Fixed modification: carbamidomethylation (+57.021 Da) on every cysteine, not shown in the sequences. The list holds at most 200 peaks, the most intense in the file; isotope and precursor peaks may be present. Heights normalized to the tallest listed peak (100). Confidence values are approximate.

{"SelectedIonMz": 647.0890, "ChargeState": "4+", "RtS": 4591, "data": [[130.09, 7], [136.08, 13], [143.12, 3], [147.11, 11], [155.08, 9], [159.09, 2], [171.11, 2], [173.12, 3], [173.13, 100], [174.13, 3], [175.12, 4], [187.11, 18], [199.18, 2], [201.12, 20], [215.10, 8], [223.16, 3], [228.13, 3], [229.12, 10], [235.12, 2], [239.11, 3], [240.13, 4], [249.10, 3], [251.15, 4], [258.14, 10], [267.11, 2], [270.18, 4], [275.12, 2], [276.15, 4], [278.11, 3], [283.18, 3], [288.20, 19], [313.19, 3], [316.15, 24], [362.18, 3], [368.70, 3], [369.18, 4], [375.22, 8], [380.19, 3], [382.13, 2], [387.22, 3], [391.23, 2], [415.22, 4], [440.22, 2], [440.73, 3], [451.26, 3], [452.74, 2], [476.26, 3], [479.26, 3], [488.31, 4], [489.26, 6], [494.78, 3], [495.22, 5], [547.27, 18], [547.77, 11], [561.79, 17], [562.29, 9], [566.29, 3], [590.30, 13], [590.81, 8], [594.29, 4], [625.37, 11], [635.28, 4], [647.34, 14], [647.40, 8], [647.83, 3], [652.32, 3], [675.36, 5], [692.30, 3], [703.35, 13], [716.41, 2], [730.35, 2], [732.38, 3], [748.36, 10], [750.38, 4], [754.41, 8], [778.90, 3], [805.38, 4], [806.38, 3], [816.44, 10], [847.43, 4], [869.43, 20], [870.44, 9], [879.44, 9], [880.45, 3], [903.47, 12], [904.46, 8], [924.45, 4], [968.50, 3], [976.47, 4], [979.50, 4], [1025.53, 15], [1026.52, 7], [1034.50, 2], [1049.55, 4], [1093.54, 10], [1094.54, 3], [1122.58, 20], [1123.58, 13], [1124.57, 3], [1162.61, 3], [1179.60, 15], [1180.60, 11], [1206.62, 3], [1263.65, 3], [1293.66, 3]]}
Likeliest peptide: no peptide assigned
Neutral mass: 2584.327 Da

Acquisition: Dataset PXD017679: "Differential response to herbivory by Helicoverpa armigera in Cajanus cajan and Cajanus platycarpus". Biological source: Cajanus cajan. Leaf proteomes of pod borer susceptible Cajanus cajan and resistant wild relative Cajanus platycarpus are compared after Helicoverpa armigera herbivory. The design likely includes control and herbivore-fed leaves at time points such as 96 h. Conditions of this sample: material: leaf. The digest was prepared with trypsin. Data acquired on Q Exactive HF.